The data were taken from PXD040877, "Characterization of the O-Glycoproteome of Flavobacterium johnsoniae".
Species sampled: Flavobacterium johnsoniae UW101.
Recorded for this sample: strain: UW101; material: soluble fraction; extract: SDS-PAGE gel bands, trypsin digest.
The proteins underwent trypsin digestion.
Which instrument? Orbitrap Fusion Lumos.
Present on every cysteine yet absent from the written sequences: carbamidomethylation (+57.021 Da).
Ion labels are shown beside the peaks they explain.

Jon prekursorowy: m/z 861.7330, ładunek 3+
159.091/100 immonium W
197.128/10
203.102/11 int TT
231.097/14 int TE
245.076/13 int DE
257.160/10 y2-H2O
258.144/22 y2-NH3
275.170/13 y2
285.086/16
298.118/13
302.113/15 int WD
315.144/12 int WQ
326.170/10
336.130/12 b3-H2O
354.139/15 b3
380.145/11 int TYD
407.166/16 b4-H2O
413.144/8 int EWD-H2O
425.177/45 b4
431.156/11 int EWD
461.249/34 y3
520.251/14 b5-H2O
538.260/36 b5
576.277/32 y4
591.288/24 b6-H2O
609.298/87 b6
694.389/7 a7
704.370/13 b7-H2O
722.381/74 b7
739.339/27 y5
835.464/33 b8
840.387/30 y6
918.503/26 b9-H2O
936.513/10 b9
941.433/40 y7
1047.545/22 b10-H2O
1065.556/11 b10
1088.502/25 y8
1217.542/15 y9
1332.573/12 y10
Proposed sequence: ESHAIAILTEWDEFTTYDWQK
Probability: 0.99
Alternatives: none in contention
Molecular formula: C119H167N27O38
Monoisotopic mass: 2582.1965 Da
Share of listed intensity explained: 95%
Backbone bonds with an ion: 17 of 20